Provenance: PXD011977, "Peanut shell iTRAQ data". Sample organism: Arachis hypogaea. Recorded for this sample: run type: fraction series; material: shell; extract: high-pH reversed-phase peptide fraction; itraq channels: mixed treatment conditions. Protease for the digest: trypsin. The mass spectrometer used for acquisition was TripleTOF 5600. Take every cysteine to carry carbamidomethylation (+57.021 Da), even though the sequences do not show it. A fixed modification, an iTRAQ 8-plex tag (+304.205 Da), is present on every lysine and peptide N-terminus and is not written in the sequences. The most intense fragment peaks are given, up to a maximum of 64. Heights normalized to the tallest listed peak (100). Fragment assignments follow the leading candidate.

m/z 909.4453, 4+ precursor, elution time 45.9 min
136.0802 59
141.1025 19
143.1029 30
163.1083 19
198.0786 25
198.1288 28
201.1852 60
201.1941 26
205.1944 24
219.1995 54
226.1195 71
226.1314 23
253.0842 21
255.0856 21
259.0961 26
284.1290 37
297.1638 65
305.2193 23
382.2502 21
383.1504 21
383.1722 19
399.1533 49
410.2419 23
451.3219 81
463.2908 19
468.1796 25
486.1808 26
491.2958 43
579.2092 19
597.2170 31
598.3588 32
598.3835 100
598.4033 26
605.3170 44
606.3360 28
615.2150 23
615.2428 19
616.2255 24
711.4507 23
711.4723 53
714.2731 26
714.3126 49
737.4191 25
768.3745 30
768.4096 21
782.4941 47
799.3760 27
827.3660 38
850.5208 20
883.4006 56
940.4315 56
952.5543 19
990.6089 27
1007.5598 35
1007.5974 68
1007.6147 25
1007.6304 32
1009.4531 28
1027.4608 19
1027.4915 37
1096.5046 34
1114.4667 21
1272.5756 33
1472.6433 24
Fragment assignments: 451.3219: y1 +K, 598.3835: y2 +F, 711.4723: y3 +I, 782.4941: y4 +A, 1007.6147: y6 +PQ, 491.2958: b1 +W, 768.4096: b3 +NY, 940.4315: b5 +DG, 1027.4915: b6 +S, 1272.5756: b9 +STG, 990.6089: y6-NH3, 1009.4531: b6-H2O, 1096.5046: b7-H2O, 463.2908: a1, 410.2419: internal-PQAI
Peptide: WNYDGSSTGQTTGVDSEVYLYPQAIFK
Confidence in the match: probable, 90%
Modifications: only the fixed ones | Chemical formula: C151[13C]14H244N38[15N]2O52 | Theoretical neutral mass: 3633.8089 Da | Explained intensity: 29% | Residues the ladder does not order: N2-Y3, D4-G5, S7-G9, Q10-Y21, P22-Q23